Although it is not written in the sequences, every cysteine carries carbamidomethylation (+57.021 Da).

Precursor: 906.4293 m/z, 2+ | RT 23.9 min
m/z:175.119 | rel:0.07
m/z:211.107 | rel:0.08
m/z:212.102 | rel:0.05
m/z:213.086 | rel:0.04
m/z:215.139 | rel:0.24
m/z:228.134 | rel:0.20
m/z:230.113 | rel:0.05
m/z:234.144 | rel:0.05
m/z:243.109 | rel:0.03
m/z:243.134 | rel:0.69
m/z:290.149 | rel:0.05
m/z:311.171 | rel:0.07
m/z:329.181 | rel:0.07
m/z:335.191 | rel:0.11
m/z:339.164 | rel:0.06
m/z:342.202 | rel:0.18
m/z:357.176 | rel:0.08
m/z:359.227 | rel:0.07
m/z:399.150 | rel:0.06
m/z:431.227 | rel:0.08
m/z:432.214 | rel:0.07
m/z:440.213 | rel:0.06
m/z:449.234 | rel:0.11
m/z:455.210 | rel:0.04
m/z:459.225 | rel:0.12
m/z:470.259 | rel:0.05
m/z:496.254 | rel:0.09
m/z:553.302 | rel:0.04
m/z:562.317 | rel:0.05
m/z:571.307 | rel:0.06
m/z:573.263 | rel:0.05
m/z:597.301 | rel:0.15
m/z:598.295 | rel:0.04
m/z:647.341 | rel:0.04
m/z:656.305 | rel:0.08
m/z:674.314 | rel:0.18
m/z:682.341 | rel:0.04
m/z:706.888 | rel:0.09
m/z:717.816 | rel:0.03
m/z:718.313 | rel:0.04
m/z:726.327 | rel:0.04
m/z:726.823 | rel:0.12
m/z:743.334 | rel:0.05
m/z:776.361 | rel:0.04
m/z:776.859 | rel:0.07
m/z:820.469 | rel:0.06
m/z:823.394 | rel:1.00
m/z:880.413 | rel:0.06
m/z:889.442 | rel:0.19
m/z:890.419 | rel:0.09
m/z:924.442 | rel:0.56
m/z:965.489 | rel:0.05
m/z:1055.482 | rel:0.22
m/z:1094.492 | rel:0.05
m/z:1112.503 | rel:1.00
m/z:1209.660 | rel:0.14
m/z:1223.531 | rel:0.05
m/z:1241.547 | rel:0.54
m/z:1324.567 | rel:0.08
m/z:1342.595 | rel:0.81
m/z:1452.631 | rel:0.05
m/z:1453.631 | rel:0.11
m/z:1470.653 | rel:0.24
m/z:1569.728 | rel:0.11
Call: IEVQTEGMTPETGTYR (high, 99%)
Calculated monoisotopic mass: 1810.8407 Da
Precursor error: +1.8 ppm
Matched intensity: 75%
Cleavages seen: 11 of 15
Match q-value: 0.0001
Observed mass: 1810.844 Da
Order taken from the database: I1-E2, P10-E11, G13-Y15
Annotated peaks: 175.119 [y1] | 212.102 [int QT-H2O] | 215.139 [a2] | 228.134 [int VQ] | 230.113 [int QT] | 243.134 [b2] | 311.171 [int VQT-H2O] | 329.181 [int VQT] | 339.164 [int EVQ-H2O] | 342.202 [b3] | 357.176 [int EVQ] | 470.259 [b4] | 496.254 [y4] | 553.302 [b5-H2O] | 571.307 [b5] | 597.301 [y5] | 682.341 [b6-H2O] | 726.823 [y13-H2O 2+] | 776.361 [y14-H2O 2+] | 776.859 [y14-H2O 2+ 13C] | 823.394 [y7] | 924.442 [y8] | 1055.482 [y9] | 1094.492 [y10-H2O] | 1112.503 [y10] | 1223.531 [y11-H2O] | 1241.547 [y11] | 1342.595 [y12] | 1452.631 [y13-H2O] | 1453.631 [y13-NH3] | 1470.653 [y13] | 1569.728 [y14]

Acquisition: Organism of origin: Nicotiana benthamiana. Sample conditions: material: leaf; treatment: biotin labelling; extract: streptavidin enrichment of biotinylated proteins. The peptides result from digestion with trypsin. Spectra were recorded on Q Exactive using HCD fragmentation.